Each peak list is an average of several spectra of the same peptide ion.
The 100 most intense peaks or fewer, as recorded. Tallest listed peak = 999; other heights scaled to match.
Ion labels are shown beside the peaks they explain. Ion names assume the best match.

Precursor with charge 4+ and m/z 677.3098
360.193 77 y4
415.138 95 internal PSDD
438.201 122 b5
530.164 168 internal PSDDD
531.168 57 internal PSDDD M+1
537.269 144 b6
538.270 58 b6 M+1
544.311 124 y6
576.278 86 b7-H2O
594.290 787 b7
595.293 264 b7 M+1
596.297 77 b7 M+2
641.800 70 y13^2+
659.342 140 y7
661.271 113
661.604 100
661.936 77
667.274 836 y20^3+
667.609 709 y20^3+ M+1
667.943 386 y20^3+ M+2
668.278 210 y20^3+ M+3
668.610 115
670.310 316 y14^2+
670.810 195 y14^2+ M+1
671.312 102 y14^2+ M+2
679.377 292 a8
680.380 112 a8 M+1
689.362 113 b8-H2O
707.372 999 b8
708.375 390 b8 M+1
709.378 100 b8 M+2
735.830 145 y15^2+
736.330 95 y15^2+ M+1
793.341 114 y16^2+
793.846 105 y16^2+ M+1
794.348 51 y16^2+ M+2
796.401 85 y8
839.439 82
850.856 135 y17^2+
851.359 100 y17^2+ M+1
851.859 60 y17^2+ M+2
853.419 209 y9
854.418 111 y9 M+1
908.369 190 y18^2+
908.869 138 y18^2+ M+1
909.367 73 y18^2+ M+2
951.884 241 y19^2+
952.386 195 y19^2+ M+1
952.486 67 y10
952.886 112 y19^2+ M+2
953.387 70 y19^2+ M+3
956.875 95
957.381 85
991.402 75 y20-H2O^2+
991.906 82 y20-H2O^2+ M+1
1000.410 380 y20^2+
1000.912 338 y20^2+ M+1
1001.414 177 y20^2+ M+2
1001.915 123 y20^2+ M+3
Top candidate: AHGTAVGLPSDDDMGNSEVGHN(deam)ALGAGR
Confidence: 99%
Next best: nothing close
Molecular formula: C109H172N36O43S; Monoisotopic mass: 2705.2100 Da; Matched intensity: 94%; Source protein: 2,3-bisphosphoglycerate-independent phosphoglycerate mutase (P30792); Residues: 65-92; Taxon: Zea mays; Stretches of unproven order: A1-A5, N16-E18, A23-L24, G25-R28

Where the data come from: The sample was obtained from Zea mays. Peptide fragmentation: CID.